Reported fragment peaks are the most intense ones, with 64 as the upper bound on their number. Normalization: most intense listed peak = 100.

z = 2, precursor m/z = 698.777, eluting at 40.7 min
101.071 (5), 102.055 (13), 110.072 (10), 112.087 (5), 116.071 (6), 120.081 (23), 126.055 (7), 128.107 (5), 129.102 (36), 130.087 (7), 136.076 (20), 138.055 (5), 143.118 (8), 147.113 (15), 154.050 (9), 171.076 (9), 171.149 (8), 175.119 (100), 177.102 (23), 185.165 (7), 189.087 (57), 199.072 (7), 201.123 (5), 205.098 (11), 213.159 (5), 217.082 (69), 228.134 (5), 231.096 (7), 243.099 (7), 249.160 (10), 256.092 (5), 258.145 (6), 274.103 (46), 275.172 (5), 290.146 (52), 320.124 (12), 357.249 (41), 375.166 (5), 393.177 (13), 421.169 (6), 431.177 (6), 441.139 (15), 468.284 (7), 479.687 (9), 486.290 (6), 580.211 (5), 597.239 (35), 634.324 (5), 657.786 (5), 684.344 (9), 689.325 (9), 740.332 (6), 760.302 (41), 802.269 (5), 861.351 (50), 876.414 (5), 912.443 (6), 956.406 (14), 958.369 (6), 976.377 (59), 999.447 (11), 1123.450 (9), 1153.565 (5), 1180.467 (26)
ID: SEGFDTYRC(triox)DR [high, 90%]
Modifications: trioxidation on C9
Molecular formula: C55H81N17O24S
Calculated monoisotopic mass: 1395.5361 Da
Matched intensity: 70%
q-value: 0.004
Protein match: Proliferating cell nuclear antigen (PCNA, P12004)
Organism: Homo sapiens
Measured neutral mass: 1395.539 Da
Residues whose order the peaks leave open: S1-E2
Matched peaks: y1 = 175.119 | b2 = 217.082 | y7 = 976.377 | a2 = 189.087 | y2 = 290.146 | y6 = 861.351 | b3 = 274.103 | y5 = 760.302 | y4 = 597.239 | y9 = 1180.467 | int. GF-28 = 177.102 | F immonium = 120.081 | Y immonium = 136.076 | y3 = 441.139 | b8 = 956.406 | E immonium = 102.055 | a4 = 393.177 | int. GFD = 320.124 | int. GF = 205.098 | y8 = 1123.450 | y7-18(2+) = 479.687 | b2-18 = 199.072 | b4 = 421.169 | y6(2+) = 431.177 | y7-18 = 958.369 | y4-17 = 580.211 | R-17 immonium = 112.087 | b3-18 = 256.092

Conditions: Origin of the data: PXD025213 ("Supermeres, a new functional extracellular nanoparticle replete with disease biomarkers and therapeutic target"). Sample species: Homo sapiens. The digesting enzyme was trypsin. Instrument: Q Exactive Plus, HCD.